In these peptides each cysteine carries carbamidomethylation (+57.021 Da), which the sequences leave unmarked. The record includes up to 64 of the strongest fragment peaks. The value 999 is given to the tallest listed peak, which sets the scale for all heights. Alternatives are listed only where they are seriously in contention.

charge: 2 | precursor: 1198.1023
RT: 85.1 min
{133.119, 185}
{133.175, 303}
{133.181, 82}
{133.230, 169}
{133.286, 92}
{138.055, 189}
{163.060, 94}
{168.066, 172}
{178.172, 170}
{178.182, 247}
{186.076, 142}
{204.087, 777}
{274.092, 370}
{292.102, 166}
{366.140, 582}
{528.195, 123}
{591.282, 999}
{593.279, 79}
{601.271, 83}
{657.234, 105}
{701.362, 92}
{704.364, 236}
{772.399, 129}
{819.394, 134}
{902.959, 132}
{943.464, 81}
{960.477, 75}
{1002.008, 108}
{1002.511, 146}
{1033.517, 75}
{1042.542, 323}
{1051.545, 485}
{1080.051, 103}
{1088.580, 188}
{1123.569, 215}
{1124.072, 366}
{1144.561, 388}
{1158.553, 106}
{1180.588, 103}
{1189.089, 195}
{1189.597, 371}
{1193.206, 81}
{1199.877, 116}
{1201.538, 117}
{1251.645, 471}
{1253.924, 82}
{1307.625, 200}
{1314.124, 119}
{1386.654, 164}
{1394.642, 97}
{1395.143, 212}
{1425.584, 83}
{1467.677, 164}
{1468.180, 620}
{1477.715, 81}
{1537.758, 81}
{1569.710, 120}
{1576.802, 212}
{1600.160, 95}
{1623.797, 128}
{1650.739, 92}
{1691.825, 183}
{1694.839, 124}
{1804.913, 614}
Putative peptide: TPFNQLASTKYPEVDLPTVGSM (confidence 0.98)
Precursor error: +5.1 ppm
Bond coverage: 13 of 21
Measured neutral mass: 2394.190 Da
Order not fixed by the main ion series: T1-L6, S8-T9, P12-E13, P17-T18
Peak assignments:
m/z 591.282: y6
m/z 1804.913: b16
m/z 1051.545: b19²⁺
m/z 1251.645: b11
m/z 1144.561: y11
m/z 1189.597: prec-NH3²⁺
m/z 1124.072: b21²⁺ iso1
m/z 1042.542: b19-H2O²⁺
m/z 704.364: y7
m/z 1123.569: b21²⁺
m/z 1576.802: b14
m/z 1307.625: y12
m/z 1189.089: prec-H2O²⁺
m/z 1088.580: b10
m/z 1691.825: b15
m/z 1002.511: b18²⁺ iso1
m/z 819.394: y8
m/z 902.959: b16²⁺
m/z 772.399: b7
m/z 1623.797: y15
m/z 1694.839: y16
m/z 1002.008: b18²⁺
m/z 1080.051: b20²⁺
m/z 701.362: b6
m/z 1477.715: b13
m/z 943.464: b9-NH3
m/z 960.477: b9

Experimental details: Digestion was done with trypsin. MS/MS on Orbitrap Fusion Lumos, fragmentation by HCD.